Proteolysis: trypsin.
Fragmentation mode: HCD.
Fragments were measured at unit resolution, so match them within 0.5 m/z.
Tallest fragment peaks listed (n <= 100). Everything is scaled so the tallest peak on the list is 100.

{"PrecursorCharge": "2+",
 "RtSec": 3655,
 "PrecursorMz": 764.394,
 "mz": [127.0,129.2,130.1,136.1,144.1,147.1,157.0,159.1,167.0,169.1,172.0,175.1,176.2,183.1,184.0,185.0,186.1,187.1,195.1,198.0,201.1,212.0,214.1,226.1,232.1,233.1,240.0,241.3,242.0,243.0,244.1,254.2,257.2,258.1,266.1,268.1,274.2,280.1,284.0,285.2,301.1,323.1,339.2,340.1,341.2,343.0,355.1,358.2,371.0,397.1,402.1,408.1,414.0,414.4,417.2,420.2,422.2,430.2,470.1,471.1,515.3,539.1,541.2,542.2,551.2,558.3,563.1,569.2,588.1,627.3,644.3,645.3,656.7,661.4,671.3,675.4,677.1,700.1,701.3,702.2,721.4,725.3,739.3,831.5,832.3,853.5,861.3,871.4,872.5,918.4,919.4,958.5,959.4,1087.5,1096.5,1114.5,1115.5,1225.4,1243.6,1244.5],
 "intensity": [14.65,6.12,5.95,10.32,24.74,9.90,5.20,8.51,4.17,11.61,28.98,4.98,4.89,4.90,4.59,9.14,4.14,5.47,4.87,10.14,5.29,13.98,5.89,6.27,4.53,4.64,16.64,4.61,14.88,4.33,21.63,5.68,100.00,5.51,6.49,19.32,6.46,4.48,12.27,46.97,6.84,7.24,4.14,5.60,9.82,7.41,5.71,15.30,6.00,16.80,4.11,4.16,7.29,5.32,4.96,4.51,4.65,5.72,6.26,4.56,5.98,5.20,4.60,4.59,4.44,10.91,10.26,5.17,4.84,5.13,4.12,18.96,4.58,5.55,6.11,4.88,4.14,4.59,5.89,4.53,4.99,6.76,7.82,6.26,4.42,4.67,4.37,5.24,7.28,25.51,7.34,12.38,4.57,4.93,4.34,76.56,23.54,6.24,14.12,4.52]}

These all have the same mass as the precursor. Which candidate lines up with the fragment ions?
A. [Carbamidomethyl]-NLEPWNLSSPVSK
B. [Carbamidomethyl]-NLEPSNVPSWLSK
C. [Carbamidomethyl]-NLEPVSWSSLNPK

C, namely [Carbamidomethyl]-NLEPVSWSSLNPK.

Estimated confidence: 85%
Assigned peaks:
257.2: a_2
1114.5: y_10
285.2: b_2
172.0: b_1
918.4: y_8
144.1: a_1
1115.5: y_10 isotope
244.1: y_2
268.1: b_2-NH3
645.3: y_6
397.1: b_3-NH3
358.2: y_3
1243.6: y_11
558.3: y_5
147.1: y_1
341.2: y_3-NH3
159.1: imm. W
919.4: y_8 isotope
226.1: y_2-H2O
831.5: y_7
627.3: y_6-H2O
541.2: y_5-NH3
1244.5: y_11 isotope
1096.5: y_10-H2O